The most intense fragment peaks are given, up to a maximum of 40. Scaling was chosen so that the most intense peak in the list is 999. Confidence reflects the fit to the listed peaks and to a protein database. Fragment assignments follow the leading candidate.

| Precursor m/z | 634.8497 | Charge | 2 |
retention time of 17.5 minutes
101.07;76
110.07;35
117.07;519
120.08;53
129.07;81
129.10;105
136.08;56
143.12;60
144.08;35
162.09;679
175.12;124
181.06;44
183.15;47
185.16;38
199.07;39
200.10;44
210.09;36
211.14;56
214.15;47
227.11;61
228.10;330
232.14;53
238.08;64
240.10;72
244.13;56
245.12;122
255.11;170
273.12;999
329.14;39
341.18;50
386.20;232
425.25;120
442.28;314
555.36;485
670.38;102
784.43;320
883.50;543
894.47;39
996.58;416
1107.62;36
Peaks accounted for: 175.12: y1+ +R | 232.14: y2+ +G | 442.28: y4+ +PL | 555.36: y5+ +L | 670.38: y6+ +D | 784.43: y7+ +N | 883.50: y8+ +V | 996.58: y9+ +I | 273.12: b2+ +(cam)-SQ | 386.20: b3+ +I | 425.25: y4-NH3+ | 1107.62: y10-NH3+ | 255.11: b2-H2O+ | 117.07: a1+ | 245.12: a2+ | 183.15: internal LP-CO | 211.14: internal LP | 329.14: internal VND | 101.07: imm Q
Putative peptide: (cam)-SQIVNDLPLGR (0.70)
Observed mass: 1267.685 Da

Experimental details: Protein cleavage by trypsin. Fragmentation: HCD; instrument: Q Exactive HF.